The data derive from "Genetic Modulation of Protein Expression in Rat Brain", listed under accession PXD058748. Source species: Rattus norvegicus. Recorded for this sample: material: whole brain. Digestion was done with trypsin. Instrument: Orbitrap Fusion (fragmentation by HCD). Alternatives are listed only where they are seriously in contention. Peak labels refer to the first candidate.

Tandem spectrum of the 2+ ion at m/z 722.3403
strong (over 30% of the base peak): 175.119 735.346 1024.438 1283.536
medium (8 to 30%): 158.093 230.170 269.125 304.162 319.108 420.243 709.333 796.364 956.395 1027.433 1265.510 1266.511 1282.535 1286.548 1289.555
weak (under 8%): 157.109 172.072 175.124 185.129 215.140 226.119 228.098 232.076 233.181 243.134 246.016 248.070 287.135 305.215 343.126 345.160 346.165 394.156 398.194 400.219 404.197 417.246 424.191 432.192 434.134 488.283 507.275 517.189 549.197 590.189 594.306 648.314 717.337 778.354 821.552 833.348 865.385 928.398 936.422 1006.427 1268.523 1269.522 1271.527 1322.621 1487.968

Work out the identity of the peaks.
y1-H2O	157.11
y1-NH3	158.09
y1	175.12
internal-AI	185.13
internal-IE-CO	215.14
internal-C[Carbamidomethyl]A	232.08
internal-IE	243.13
internal-SC[Carbamidomethyl]	248.07
y2-NH3	287.14
y2	304.16
whole tag	305.22
internal-SC[Carbamidomethyl]A	319.11
internal-C[Carbamidomethyl]AI	345.16
y3-NH3	400.22
y3	417.25
b1	420.24
internal-SC[Carbamidomethyl]AI	432.19
internal-DSC[Carbamidomethyl]A	434.13
y4	488.28
b2	507.28
b3	594.31
y5	648.31
b4	709.33
y6-H2O	717.34
y6	735.35
b5-H2O	778.35
b5	796.36
y7-NH3	833.35
a6	928.40
b6	956.40
y9-H2O	1006.43
y9	1024.44
b7	1027.43

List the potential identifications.
[TMTpro]-DSSDSC[Carbamidomethyl]AIER
Confidence: almost certain, 99%

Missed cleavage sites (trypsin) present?
Count: 0.